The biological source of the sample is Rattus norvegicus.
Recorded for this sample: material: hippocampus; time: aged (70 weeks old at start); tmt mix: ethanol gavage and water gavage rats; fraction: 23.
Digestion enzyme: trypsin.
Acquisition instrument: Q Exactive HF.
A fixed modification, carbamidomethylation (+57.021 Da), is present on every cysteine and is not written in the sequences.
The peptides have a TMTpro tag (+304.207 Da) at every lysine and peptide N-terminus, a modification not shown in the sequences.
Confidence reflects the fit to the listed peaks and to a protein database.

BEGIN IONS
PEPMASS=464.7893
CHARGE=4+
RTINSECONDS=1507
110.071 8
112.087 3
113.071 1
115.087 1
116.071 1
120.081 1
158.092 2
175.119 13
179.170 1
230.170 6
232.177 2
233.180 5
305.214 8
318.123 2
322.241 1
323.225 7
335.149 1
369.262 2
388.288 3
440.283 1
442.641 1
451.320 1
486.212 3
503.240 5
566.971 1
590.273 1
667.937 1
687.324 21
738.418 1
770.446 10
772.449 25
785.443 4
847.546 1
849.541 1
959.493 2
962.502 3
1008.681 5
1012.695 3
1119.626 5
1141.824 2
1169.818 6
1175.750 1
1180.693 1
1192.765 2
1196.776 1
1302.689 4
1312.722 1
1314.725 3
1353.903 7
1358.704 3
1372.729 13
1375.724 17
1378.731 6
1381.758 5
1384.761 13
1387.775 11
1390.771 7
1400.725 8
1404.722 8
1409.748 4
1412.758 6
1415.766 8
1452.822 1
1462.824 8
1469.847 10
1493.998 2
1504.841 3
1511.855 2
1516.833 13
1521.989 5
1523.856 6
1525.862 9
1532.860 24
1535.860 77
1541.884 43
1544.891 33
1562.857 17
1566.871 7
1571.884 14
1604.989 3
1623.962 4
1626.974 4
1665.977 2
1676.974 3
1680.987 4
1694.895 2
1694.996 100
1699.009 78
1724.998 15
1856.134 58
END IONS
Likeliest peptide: KKPSPACR [good]
Formula: C63[13C]21H145N17[15N]6O20S
Calculated mass: 1855.1284 Da
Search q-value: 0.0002
Precursor neutral mass: 1855.128 Da
Stretches of unproven order: P5-A6
Fragment annotation:
- 1856.134: precursor
- 687.324: y6
- 175.119: y1
- 305.214: tag ion
- 1353.903: b4
- 1169.818: b2
- 1119.626: y7
- 503.240: y4
- 1521.989: b6
- 486.212: y4-17
- 112.087: Imm-R-17
- 318.123: y2-17
- 158.092: y1-17
- 1493.998: a6
- 1141.824: a2
- 369.262: b1^2
- 590.273: y5
- 335.149: y2